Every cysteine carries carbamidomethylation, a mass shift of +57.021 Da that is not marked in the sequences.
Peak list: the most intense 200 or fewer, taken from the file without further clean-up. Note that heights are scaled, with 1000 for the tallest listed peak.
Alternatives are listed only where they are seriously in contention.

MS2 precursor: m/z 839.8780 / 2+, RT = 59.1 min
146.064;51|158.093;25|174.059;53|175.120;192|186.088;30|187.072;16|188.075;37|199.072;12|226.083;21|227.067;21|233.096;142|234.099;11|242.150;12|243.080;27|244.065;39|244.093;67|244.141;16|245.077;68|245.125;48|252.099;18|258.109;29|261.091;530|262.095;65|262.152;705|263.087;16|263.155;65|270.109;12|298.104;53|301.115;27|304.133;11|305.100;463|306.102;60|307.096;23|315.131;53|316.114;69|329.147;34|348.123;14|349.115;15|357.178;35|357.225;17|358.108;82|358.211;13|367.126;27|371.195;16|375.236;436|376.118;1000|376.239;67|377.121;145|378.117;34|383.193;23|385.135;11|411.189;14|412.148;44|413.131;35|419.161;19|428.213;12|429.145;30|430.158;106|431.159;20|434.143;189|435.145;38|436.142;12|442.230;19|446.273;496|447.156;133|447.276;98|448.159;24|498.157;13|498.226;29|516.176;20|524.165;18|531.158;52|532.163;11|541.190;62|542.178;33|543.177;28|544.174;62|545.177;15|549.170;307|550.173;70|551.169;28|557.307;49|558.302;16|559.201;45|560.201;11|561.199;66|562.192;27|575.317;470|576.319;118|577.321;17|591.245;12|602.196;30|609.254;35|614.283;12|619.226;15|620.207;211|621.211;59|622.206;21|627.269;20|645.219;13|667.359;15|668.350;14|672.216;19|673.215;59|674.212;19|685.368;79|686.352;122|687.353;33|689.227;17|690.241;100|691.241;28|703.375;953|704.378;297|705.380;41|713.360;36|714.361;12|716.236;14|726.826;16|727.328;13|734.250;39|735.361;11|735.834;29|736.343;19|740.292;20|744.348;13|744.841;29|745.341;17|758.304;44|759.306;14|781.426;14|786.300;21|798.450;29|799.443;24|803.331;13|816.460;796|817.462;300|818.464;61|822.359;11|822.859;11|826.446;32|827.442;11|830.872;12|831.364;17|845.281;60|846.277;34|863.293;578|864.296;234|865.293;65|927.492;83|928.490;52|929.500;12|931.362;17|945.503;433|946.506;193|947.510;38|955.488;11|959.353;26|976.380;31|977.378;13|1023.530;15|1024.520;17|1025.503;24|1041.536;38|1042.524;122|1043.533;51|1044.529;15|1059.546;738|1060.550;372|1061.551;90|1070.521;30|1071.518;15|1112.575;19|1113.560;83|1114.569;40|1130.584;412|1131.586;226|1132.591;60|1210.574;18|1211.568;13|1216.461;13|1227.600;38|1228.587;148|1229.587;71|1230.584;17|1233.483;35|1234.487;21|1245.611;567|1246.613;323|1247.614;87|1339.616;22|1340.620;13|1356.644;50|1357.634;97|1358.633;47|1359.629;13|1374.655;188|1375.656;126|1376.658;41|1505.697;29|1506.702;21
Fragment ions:
mz,ion
146.06,a1
158.09,y1-NH3
174.06,b1
175.12,y1
186.09,internal AN
187.07,internal DA
226.08,internal NE-H2O
227.07,internal ED-H2O
233.10,internal ME-CO
234.10,internal ME-CO M+1
242.15,internal IQ
243.08,internal ME-H2O
244.09,internal NE
244.14,y2-H2O
245.08,internal ED
245.13,y2-NH3
258.11,internal QE
261.09,internal ME
262.10,internal ME M+1
262.15,y2
263.16,y2 M+1
298.10,internal EDA-H2O
301.12,internal DAN
305.10,b2
306.10,b2 M+1
315.13,internal ANE
316.11,internal EDA
329.15,internal QEA
357.18,internal NEI
357.23,y3-H2O
358.11,internal MED-H2O
358.21,y3-NH3
371.20,internal EIQ
375.24,y3
376.12,internal MED
376.24,y3 M+1
377.12,internal MED M+1
428.21,internal ANEI
430.16,internal EDAN
431.16,internal EDAN M+1
434.14,b3
435.15,b3 M+1
442.23,internal IQEA
446.27,y4
447.16,internal MEDA
447.28,y4 M+1
448.16,internal MEDA M+1
531.16,b4-H2O
532.16,b4-H2O M+1
549.17,b4
550.17,b4 M+1
557.31,y5-H2O
575.32,y5
576.32,y5 M+1
577.32,y5 M+2
602.20,b5-H2O
620.21,b5
621.21,b5 M+1
685.37,y6-H2O
686.35,y6-NH3
687.35,y6-NH3 M+1
703.38,y6
704.38,y6 M+1
705.38,y6 M+2
716.24,b6-H2O
734.25,b6
744.35,y13-H2O^2
744.84,y13-NH3^2
745.34,y13-NH3^2 M+1
798.45,y7-H2O
816.46,y7
817.46,y7 M+1
818.46,y7 M+2
830.87,parent-H2O^2
831.36,parent-NH3^2
845.28,b7-H2O
846.28,b7-H2O M+1
863.29,b7
864.30,b7 M+1
865.29,b7 M+2
927.49,y8-H2O
928.49,y8-H2O M+1
929.50,y8-H2O M+2
945.50,y8
946.51,y8 M+1
947.51,y8 M+2
959.35,b8-NH3
976.38,b8
977.38,b8 M+1
1041.54,y9-H2O
1042.52,y9-NH3
1043.53,y9-NH3 M+1
1044.53,y9-NH3 M+2
1059.55,y9
1060.55,y9 M+1
1061.55,y9 M+2
1112.58,y10-H2O
1113.56,y10-NH3
1114.57,y10-NH3 M+1
1130.58,y10
1131.59,y10 M+1
1132.59,y10 M+2
1216.46,b10-NH3
1227.60,y11-H2O
1228.59,y11-NH3
1229.59,y11-NH3 M+1
1230.58,y11-NH3 M+2
1233.48,b10
1234.49,b10 M+1
1245.61,y11
1246.61,y11 M+1
1247.61,y11 M+2
1356.64,y12-H2O
1357.63,y12-NH3
1358.63,y12-NH3 M+1
1359.63,y12-NH3 M+2
1374.66,y12
1375.66,y12 M+1
1376.66,y12 M+2
1505.70,y13
1506.70,y13 M+1
Sequences that fit: {"[+42.0106]-MMEDANEIQEALSR": "99%"}
Theoretical neutral mass: 1677.7338 Da
Mass error: +4.5 ppm
Bond coverage: 13 of 13
Species: Homo sapiens
Neutral mass: 1677.741 Da
Stretches of unproven order: none

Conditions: Sample organism: Homo sapiens. Note that fragmentation was by HCD.